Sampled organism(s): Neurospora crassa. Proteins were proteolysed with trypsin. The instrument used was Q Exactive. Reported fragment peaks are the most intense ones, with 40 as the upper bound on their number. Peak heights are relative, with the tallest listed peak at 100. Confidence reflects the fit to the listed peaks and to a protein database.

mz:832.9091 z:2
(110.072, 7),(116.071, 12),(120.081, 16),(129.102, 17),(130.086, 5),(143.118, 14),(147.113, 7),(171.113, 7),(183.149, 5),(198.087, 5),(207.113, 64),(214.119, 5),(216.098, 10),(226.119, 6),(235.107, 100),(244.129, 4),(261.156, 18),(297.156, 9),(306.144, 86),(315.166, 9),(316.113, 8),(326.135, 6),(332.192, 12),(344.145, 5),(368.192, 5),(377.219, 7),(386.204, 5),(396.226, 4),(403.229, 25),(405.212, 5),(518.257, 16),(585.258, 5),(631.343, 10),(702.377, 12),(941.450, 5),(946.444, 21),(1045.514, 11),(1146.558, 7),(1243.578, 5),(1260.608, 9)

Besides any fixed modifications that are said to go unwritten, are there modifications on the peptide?
No modification to report.

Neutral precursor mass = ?
1663.804 Da; that is (m/z − 1.00728) times 2.

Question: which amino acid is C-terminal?
K, lysine.

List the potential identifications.
SFAVNTVDEALDAANK (confidence 0.99)

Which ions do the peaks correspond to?
120.081: imm. F, 129.102: y1-H2O, 130.086: y1-NH3, 143.118: int AV-CO, 147.113: y1, 171.113: int AV, 198.087: int NT-H2O, 207.113: a2, 214.119: int VN, 216.098: int NT, 235.107: b2, 244.129: y2-NH3, 261.156: y2, 306.144: b3, 315.166: y3-NH3, 316.113: int DEA, 326.135: int VDE-H2O, 332.192: y3, 344.145: int VDE, 377.219: a4, 386.204: y4-NH3, 403.229: y4, 405.212: b4, 518.257: y5, 631.343: y6, 702.377: y7, 946.444: y9, 1045.514: y10, 1146.558: y11, 1243.578: y12-NH3, 1260.608: y12